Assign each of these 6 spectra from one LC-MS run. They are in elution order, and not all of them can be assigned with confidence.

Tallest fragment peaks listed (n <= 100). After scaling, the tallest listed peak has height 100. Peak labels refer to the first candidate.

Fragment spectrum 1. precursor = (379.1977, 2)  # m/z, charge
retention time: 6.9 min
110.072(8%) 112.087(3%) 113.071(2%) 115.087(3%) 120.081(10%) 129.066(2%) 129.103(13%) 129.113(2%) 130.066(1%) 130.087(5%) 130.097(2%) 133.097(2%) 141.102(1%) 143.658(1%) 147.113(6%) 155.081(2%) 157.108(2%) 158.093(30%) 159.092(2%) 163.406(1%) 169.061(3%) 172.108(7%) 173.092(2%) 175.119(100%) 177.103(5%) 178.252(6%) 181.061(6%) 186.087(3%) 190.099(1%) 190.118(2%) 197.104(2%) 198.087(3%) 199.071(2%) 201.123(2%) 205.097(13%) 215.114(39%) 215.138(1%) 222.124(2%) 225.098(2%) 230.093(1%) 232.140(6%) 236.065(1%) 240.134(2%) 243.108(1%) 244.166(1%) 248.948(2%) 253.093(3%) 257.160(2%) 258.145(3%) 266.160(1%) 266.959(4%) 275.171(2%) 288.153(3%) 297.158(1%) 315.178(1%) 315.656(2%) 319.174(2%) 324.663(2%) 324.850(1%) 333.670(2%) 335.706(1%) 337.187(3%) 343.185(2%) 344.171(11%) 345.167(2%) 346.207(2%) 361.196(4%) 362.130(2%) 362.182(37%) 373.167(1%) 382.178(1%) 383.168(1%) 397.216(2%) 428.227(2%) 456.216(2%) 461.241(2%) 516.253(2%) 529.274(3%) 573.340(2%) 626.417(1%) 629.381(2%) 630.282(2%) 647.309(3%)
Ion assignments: none
Match: unidentified

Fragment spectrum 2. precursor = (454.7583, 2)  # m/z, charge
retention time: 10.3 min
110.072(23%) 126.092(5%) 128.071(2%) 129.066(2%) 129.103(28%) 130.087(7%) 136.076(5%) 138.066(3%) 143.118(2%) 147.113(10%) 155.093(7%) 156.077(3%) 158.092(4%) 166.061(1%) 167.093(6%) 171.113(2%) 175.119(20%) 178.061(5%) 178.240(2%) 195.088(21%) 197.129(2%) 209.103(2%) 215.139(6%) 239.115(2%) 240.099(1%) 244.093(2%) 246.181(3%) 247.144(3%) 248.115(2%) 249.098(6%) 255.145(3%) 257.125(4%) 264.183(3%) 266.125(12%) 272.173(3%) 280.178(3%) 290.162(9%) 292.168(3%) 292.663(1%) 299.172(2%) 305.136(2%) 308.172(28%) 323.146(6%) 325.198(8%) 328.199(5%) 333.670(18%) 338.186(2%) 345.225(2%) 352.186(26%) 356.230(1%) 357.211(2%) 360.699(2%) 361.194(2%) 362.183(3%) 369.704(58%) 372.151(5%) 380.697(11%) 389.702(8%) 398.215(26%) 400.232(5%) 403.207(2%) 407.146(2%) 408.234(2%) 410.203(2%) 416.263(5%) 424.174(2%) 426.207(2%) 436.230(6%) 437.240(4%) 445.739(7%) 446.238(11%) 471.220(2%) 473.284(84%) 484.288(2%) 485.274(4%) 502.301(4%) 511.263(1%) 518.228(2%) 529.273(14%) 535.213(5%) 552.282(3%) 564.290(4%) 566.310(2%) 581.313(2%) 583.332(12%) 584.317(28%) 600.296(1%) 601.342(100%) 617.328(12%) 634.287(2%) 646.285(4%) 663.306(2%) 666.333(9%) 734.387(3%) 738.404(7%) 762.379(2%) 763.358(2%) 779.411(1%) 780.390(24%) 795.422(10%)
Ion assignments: none
Match: not identified
Part of the spectrum fits: KYDQQVK, charge 2, m/z 454.75; its peaks: y1 147.113, y2 246.181, y4 502.301, y5 617.328, b5 663.306, b6 762.379, y6 780.390

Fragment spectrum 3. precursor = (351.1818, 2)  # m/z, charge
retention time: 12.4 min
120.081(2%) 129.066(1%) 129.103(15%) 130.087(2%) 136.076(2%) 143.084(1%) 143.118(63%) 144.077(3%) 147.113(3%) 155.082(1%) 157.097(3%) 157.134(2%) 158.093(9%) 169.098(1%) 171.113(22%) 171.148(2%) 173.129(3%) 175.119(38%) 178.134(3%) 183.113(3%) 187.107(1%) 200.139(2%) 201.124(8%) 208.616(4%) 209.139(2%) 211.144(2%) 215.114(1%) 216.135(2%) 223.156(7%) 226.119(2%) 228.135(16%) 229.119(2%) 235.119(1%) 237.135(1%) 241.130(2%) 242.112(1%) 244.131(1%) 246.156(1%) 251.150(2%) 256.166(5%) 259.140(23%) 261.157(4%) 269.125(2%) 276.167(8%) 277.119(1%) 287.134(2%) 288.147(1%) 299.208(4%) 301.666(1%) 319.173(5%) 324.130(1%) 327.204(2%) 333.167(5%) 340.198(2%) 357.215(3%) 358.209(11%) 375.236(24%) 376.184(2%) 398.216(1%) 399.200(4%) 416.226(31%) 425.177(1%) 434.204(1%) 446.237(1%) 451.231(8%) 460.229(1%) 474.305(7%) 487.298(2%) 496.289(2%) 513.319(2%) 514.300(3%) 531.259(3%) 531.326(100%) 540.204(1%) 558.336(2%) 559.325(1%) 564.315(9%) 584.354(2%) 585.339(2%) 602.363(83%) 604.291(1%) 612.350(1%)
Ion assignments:
143.118  a2
158.093  y1-NH3
171.113  b2
175.119  y1
208.616  y4(2+)
242.112  int. PGS
319.173  y3
398.216  y4-H2O
399.200  y4-NH3
416.226  y4
Match: GLDPGSR [tentative, 55%]
Likely co-fragmented peptide: VAGVVTR, charge 2, m/z 351.22; its peaks: b3 228.135, y2 276.167, b4 327.204, y3 375.236, y4 474.305, y5 531.326, y6 602.363

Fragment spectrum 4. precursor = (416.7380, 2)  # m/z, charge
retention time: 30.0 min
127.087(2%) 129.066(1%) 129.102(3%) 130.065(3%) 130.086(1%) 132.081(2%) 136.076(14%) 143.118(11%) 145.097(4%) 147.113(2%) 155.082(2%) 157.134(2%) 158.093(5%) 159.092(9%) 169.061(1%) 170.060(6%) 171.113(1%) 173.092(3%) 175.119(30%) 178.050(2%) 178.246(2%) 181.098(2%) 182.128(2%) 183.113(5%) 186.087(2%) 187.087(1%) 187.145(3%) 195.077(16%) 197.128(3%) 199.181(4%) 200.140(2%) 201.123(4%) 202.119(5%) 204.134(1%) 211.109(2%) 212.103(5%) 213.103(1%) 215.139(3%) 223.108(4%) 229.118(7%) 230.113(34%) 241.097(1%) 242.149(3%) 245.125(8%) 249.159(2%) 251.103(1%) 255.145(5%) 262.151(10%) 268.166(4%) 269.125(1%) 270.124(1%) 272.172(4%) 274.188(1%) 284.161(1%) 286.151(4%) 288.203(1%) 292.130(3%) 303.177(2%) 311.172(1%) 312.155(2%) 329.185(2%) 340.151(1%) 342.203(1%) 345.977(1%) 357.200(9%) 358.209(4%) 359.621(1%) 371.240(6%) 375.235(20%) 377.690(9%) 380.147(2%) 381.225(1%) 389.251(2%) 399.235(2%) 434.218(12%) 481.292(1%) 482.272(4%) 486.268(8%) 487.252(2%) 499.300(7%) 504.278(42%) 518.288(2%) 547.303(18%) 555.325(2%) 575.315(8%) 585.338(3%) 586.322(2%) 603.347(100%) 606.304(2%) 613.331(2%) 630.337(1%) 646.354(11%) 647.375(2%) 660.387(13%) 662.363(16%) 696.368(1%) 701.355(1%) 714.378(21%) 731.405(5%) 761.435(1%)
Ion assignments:
145.097  a2
155.082  b2-H2O
158.093  y1-NH3
173.092  b2
175.119  y1
268.166  b3-H2O
286.151  y2-NH3
303.177  y2
381.225  y6(2+)
434.218  y3
547.303  y4
660.387  y5
761.435  y6
Match: ATLLMQR [good, 95%]

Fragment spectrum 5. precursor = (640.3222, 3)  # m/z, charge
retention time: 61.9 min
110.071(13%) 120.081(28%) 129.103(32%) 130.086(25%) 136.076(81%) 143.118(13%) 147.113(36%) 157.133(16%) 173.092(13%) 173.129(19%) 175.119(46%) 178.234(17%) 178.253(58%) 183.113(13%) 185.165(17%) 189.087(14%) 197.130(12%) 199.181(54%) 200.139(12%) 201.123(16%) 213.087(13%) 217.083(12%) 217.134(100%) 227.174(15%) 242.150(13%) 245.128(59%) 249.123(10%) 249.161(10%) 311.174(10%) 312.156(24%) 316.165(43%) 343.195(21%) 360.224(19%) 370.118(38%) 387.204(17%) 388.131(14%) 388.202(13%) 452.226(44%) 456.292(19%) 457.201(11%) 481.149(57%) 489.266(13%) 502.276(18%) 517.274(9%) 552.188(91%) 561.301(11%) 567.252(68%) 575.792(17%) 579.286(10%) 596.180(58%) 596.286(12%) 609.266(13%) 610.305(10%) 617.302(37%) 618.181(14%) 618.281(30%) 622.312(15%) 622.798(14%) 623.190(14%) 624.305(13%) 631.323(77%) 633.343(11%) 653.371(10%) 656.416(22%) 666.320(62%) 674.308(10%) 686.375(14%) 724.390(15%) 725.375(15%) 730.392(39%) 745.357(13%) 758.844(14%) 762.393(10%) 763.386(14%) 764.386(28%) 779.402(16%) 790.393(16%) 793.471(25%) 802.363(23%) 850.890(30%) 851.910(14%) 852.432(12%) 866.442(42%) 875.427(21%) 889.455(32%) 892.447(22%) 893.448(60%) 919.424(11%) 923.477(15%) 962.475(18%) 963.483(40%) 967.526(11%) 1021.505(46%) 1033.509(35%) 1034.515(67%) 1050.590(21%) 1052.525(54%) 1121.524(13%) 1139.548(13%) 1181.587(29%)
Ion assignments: none
Match: no reliable match

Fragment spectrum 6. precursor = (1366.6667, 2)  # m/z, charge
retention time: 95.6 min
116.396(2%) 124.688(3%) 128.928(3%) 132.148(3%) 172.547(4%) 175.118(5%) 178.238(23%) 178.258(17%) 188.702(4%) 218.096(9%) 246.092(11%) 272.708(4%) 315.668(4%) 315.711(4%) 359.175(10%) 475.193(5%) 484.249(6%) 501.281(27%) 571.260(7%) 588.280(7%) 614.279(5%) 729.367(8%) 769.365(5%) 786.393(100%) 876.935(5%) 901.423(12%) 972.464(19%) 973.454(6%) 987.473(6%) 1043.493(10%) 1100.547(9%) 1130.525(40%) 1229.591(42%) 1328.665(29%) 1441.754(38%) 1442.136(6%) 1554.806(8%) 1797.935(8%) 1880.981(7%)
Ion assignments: none
Match: unknown

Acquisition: Organism: Moorella thermoacetica ATCC 39073. Sample details: strain: ATCC 39073. The digestion used trypsin. Instrument: Orbitrap Fusion Lumos (fragmentation by HCD).